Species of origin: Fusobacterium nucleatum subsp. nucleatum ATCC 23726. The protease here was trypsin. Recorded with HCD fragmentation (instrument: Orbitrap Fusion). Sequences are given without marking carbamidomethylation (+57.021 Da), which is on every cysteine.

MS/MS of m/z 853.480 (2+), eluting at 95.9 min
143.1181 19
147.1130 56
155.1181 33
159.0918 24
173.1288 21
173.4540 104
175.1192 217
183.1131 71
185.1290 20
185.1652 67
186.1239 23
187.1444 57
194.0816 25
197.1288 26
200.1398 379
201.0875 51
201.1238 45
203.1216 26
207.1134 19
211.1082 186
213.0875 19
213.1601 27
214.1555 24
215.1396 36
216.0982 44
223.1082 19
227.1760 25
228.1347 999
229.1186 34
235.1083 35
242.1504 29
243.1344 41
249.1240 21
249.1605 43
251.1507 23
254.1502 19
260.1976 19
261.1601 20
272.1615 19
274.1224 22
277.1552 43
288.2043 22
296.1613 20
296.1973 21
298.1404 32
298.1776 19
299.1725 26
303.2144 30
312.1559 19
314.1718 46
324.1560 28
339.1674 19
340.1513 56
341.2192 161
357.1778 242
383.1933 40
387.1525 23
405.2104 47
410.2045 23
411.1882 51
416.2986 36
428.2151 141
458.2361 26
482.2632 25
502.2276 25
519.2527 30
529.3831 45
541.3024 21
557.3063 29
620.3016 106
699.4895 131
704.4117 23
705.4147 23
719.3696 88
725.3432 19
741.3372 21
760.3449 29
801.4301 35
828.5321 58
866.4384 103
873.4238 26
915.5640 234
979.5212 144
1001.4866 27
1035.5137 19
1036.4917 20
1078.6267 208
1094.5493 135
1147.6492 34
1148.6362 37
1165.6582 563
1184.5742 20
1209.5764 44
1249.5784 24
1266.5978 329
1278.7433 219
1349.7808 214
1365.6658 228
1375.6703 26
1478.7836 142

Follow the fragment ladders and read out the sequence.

A precursor at m/z 853.480 with charge 2+ means a neutral mass of 1704.945 Da.

y series from the C-terminal end, starting value H2O + H+ (19.018):
y1 175.1192: +156.1014 = R
y2 303.2144: +128.0952 = K
y3 416.2986: +113.0842 = L/I
y4 529.3831: +113.0845 = L/I
y6 699.4895: +170.1064 = possibly A + V, or G + L/I
y7 828.5321: +129.0426 = E
y8 915.5640: +87.0319 = S
y9 1078.6267: +163.0627 = Y
y10 1165.6582: +87.0315 = S
y11 1278.7433: +113.0851 = L/I
y12 1349.7808: +71.0375 = A
End of the y ladder to MH+: 356.17 = an open gap

b series read N-terminus first; origin at a proton (1.007):
b2 228.1347: +227.1274 = possibly A + R, or L/I + N, or Q + V
b3 357.1778: +129.0431 = E
b4 428.2151: +71.0373 = A
b5 541.3024: +113.0873 = L/I

That gives {227.1274}EALSYSE{170.1064}LLKR; these steps do not settle the rest. Leu and Ile weigh the same, so both are written L.

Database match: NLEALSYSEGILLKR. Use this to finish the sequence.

227.1274 = NL (calculated 227.127)
170.1064 = GI (calculated 170.106)
The peptide's calculated mass is 1704.941 Da.

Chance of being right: 99%
Matched peaks:
| m/z | ion |
|---|---|
| 175.12 | y_1 +R |
| 303.21 | y_2 +K |
| 416.30 | y_3 +L |
| 529.38 | y_4 +L |
| 699.49 | y_6 +GI |
| 828.53 | y_7 +E |
| 915.56 | y_8 +S |
| 1078.63 | y_9 +Y |
| 1165.66 | y_10 +S |
| 1278.74 | y_11 +L |
| 1349.78 | y_12 +A |
| 228.13 | b_2 +NL |
| 357.18 | b_3 +E |
| 428.22 | b_4 +A |
| 541.30 | b_5 +L |
| 1147.65 | y_10-18 |
| 1148.64 | y_10-17 |
| 211.11 | b_2-17 |
| 339.17 | b_3-18 |
| 340.15 | b_3-17 |
| 410.20 | b_4-18 |
| 411.19 | b_4-17 |
| 200.14 | a_2 |
| 173.13 | int LS-28 |
| 183.11 | int LS-18 |
| 185.13 | int AL |
| 201.09 | int EA |
| 201.12 | int LS |
| 215.14 | int LE-28 |
| 227.18 | int IL |
| 243.13 | int LE |
| 254.15 | int ALS-18 |
| 272.16 | int ALS |
| 296.16 | int LEA-18 |
| 314.17 | int LEA |
Probably mixed in: VQIVGDDLFVTNTER, charge 2, m/z 853.44; its peaks: b_3 341.22, y_3 405.21, y_4 519.25, y_5 620.30, y_6 719.37, y_7 866.44, y_8 979.52, y_9 1094.55, y_10 1209.58, y_11 1266.60, y_12 1365.67